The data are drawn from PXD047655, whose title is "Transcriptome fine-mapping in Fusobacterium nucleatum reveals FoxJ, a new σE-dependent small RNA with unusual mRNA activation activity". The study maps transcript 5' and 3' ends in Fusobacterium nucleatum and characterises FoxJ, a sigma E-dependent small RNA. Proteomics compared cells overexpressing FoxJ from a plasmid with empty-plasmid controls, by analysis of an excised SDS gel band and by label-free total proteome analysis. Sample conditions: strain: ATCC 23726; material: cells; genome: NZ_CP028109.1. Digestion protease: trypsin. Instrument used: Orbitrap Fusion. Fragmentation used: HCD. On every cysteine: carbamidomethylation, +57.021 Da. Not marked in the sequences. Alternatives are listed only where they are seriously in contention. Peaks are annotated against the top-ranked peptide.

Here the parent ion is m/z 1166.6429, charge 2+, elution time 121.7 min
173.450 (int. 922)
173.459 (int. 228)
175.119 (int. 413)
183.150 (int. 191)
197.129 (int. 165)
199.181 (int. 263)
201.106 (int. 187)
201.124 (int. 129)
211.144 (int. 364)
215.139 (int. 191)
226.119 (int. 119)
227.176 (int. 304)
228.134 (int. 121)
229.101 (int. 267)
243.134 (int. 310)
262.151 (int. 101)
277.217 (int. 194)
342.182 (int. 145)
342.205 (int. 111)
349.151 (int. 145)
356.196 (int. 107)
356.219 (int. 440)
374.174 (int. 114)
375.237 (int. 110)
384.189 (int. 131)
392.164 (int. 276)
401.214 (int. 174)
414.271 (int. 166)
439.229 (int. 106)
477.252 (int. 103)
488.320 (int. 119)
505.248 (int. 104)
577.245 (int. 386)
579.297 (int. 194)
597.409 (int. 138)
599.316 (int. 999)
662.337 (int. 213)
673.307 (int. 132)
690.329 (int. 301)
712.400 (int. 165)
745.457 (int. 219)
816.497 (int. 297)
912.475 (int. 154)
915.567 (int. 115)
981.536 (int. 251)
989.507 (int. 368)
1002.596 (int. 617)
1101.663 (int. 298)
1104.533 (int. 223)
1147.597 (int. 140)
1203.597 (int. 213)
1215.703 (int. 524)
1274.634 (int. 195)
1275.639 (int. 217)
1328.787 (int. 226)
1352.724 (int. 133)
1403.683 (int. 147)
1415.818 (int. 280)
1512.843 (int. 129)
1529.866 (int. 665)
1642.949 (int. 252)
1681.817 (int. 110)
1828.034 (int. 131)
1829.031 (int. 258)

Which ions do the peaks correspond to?
| m/z | ion |
|---|---|
| 1529.866 | y15 |
| 1002.596 | y10 |
| 1215.703 | y12 |
| 175.119 | y1 |
| 577.245 | int(PMYGQ) |
| 211.144 | b2 |
| 690.329 | b6 |
| 1101.663 | y11 |
| 816.497 | y8 |
| 1415.818 | y14 |
| 392.164 | int(PMY) |
| 1829.031 | y18 isotope |
| 1642.949 | y16 |
| 1328.787 | y13 |
| 745.457 | y7 |
| 662.337 | a6 |
| 183.150 | a2 |
| 349.151 | int(YGQ) |
| 342.182 | b3 |
| 673.307 | b6-17 |
| 1828.034 | y18 |
| 1512.843 | y15-17 |
| 488.320 | y4 |
| 915.567 | y9 |
| 375.237 | y3 |
| 356.196 | int(QIN) |
| 505.248 | b4 |
| 477.252 | a4 |
| 262.151 | y2 |

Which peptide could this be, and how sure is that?
IPMYGQINSLNVSVASGILLSR
Est. probability: 99%